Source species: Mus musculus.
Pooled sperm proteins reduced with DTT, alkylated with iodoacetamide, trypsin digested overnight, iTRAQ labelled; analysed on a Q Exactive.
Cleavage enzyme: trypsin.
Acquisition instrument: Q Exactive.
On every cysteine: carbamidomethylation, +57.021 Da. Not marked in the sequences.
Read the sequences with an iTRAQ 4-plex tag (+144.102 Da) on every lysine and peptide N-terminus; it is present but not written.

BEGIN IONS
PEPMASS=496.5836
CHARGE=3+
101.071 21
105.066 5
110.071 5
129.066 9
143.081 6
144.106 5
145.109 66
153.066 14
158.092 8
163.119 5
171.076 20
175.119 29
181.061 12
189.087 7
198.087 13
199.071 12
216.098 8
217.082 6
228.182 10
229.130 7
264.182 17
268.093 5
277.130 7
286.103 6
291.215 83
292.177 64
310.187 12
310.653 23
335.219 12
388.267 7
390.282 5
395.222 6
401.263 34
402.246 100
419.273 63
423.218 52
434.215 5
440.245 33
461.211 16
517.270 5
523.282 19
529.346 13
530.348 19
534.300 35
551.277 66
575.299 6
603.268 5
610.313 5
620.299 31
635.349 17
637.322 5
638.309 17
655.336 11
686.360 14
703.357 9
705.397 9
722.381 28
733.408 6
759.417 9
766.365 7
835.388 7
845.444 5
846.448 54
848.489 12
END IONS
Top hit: FMQSQSTDQK
Conf.: 99%
Formula: C57[13C]6H102N16[15N]2O21S
Bonds covered: 9 of 9
Precursor neutral mass: 1486.729 Da
Residues the ladder does not order: none
Fragment ions:
y1: 291.215
y2: 419.273
y3: 534.300
y4: 635.349
y5: 722.381
b1: 292.177
b2: 423.218
b3: 551.277
b4: 638.309
b5: 766.365
y2-H2O: 401.263
y2-NH3: 402.246
y3-NH3: 517.270
b4-H2O: 620.299
b6-H2O: 835.388
a1: 264.182
a2: 395.222
a3: 523.282
a4: 610.313
int. ST-H2O: 171.076
int. ST: 189.087
int. QS-H2O: 198.087
int. TD-H2O: 199.071
int. QS: 216.098
int. TD: 217.082
Imm-Q: 101.071
cleaved tag: 145.109